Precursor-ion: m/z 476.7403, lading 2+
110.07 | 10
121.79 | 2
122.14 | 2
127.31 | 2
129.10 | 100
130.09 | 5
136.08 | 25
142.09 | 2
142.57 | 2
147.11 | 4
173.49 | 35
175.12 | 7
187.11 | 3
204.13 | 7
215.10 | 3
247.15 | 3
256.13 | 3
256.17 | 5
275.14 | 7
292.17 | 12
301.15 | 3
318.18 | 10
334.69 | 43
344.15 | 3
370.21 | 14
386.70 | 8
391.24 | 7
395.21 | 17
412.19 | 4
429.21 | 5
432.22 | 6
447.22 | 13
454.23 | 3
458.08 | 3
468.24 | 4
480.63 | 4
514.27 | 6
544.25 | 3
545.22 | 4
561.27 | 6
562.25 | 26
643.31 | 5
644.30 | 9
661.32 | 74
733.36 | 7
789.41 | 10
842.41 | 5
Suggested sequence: YKVDENGK 0.99
Elemental formula: C41H65N11O15; Explained intensity: 67%; Cleavages seen: 7 of 7; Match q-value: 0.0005; Protein's organism: Homo sapiens; Cleavage: one end was not made by the enzyme; Stretches of unproven order: none
Matched peaks: y1 147.11; y2 204.13; y3 318.18; y4 447.22; y5 562.25; y6 661.32; y7 789.41; y7++ 395.21; b2 292.17; b3 391.24; y1-H2O 129.10; y1-NH3 130.09; y2-NH3 187.11; y3-NH3 301.15; y4-H2O 429.21; y5-H2O 544.25; y5-NH3 545.22; y6-H2O 643.31; y6-NH3 644.30; y7-NH3++ 386.70; b2-NH3 275.14; precursor-NH3++ 468.24; internal VD 215.10; Y immonium 136.08

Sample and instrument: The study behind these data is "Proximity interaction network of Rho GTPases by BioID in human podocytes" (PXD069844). Species: Homo sapiens. Sample details: material: immortalized podocytes, streptavidin pulldown; treatment: BioID bait Rac1; genotype: wild type. The digest was prepared with trypsin. The instrument used was Orbitrap Fusion.